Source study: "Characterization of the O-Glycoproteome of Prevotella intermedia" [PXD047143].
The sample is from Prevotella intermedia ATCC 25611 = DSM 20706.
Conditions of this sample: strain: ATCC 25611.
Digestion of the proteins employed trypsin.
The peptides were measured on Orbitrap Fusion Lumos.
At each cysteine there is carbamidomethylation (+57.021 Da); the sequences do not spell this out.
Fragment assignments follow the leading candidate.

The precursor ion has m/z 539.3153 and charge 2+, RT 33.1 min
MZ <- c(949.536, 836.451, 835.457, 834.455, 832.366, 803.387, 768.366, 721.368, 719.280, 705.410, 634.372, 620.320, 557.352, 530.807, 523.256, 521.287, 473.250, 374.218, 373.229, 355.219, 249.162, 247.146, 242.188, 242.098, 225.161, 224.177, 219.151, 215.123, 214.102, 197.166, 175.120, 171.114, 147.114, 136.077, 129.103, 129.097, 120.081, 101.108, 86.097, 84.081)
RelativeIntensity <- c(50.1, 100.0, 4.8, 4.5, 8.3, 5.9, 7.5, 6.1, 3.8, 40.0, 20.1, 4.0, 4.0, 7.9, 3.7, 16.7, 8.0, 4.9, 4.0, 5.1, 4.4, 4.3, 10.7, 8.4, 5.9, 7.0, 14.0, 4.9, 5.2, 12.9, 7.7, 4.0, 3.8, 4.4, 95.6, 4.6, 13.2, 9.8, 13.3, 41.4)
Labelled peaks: imm(K-NH3) = 84.081, imm(L/I) = 86.097, a1+ = 101.108, imm(F) = 120.081, y1+ = 175.120, b2-H2O+ = 224.177, b2-NH3+ = 225.161, b2+ = 242.188, b3-H2O+ = 355.219, b3+ = 373.229, y3+ = 374.218, y4+ = 521.287, prec-NH3++ = 530.807, b5+ = 557.352, y5+ = 634.372, y6+ = 705.410, y7+ = 836.451, y8+ = 949.536
Candidate: KLMALFAQR
Confidence: 99%
Modified residues: none | Theoretical neutral mass: 1076.6165 Da | Precursor error: -0.4 ppm | Bond coverage: 7 of 8 | Residues the ladder does not order: A7-Q8